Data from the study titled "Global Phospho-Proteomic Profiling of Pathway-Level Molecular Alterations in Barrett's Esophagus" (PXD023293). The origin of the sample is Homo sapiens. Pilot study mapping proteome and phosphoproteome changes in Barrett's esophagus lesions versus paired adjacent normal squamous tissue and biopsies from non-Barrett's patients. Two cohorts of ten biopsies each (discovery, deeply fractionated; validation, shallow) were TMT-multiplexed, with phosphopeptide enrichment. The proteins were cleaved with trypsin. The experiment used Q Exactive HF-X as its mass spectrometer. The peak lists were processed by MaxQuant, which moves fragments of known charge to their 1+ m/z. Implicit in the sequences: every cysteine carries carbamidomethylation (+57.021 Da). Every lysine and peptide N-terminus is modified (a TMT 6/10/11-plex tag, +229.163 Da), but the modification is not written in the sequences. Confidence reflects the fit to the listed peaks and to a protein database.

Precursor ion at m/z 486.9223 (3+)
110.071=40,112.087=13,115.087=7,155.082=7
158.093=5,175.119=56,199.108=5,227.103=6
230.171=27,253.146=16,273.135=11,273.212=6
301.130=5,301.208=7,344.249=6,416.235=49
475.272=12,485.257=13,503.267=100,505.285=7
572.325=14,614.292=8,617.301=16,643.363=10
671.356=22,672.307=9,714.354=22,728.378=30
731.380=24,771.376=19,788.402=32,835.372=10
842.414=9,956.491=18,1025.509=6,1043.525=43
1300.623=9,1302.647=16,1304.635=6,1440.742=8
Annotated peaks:
  175.119 y1
  505.285 y4
  253.146 y4^2
  731.380 y6
  788.402 y7
  956.491 y9
  1043.525 y10
  301.208 b1
  416.235 b2
  503.267 b3
  671.356 b5
  728.378 b6
  158.093 y1-NH3
  617.301 y5-NH3
  714.354 y6-NH3
  771.376 y7-NH3
  842.414 y8-NH3
  1025.509 y10-H2O
  485.257 b3-H2O
  273.212 a1
  475.272 a3
  643.363 a5
  155.082 GP internal
  199.108 PE-CO internal
  227.103 PE internal
  112.087 imm R-NH3
  230.171 intact tag
Peptide matches:
- ADSPAGPESSRR - very strong
Mods: only the fixed ones
Chemical formula: C56[13C]4H100N19[15N]O22
Theoretical neutral mass: 1457.7426 Da
Matched intensity: 79%
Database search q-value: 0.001
Taxon: Homo sapiens
Order not fixed by the main ion series: P4-A5, P7-E8, S9-R11